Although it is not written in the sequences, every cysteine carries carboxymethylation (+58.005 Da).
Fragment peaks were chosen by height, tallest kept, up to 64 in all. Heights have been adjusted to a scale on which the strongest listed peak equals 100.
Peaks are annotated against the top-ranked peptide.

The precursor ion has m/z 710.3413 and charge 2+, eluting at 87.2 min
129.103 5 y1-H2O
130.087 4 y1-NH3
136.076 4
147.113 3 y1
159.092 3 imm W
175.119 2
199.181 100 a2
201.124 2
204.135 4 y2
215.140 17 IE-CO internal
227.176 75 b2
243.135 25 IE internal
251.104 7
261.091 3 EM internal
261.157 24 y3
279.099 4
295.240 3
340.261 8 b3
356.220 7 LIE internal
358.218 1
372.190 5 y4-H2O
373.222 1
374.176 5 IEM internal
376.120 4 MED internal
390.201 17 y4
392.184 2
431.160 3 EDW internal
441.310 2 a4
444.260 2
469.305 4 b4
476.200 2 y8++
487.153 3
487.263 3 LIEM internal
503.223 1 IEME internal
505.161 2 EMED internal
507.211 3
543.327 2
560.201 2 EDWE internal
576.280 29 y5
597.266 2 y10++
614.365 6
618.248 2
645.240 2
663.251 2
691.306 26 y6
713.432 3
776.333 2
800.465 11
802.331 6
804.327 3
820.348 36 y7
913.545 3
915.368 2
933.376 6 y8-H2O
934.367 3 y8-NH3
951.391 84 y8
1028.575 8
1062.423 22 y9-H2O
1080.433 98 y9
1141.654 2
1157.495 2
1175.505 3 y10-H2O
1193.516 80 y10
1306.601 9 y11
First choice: LLIEMEDWEGGK
Probability correct: 99%
Molecular formula: C63H98N14O21S | Theoretical neutral mass: 1418.6752 Da | Mass error: -5.0 ppm | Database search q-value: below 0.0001 | Residues the ladder does not order: none

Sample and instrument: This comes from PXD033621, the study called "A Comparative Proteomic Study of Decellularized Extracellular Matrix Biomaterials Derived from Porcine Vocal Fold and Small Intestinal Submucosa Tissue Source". Sample species: Sus scrofa. Enzyme used for proteolysis: trypsin. Instrument for these spectra: Orbitrap Fusion.